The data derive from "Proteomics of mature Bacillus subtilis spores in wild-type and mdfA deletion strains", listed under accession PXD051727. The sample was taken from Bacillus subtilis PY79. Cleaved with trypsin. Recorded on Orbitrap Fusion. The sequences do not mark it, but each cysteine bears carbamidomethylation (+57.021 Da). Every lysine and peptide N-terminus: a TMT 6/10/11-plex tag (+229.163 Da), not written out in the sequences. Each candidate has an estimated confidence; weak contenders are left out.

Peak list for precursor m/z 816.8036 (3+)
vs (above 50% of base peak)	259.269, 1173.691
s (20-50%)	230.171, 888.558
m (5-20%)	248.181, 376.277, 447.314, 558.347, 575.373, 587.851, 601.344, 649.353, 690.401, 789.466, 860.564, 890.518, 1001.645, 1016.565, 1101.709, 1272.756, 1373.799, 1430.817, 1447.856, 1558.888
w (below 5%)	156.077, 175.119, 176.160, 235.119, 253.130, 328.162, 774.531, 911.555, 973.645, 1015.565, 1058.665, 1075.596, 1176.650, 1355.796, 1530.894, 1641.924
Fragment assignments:
| m/z | ion |
|---|---|
| 376.277 | y1 +K |
| 447.314 | y2 +A |
| 575.373 | y3 +Q |
| 690.401 | y4 +D |
| 789.466 | y5 +V |
| 890.518 | y6 +T |
| 1075.596 | y8 +GQ |
| 1176.650 | y9 +T |
| 888.558 | b4 |
| 1001.645 | b5 +I |
| 1058.665 | b6 +G |
| 1173.691 | b7 +D |
| 1272.756 | b8 +V |
| 1373.799 | b9 +T |
| 1430.817 | b10 +G |
| 1558.888 | b11 +Q |
| 558.347 | y3-NH3 |
| 1355.796 | b9-H2O |
| 1641.924 | b12-H2O |
| 860.564 | a4 |
| 973.645 | a5 |
| 1530.894 | a11 |
| 230.171 | tag ion |
Sequence: AKTEIGDVTGQTVDQAK, probability 0.99
PTMs: only the fixed ones | Elemental formula: C97[13C]12H185N24[15N]3O35 | Calculated monoisotopic mass: 2447.3840 Da | Backbone bonds with an ion: 13 of 16 | Organism: Bacillus subtilis | Stretches of unproven order: A1-E4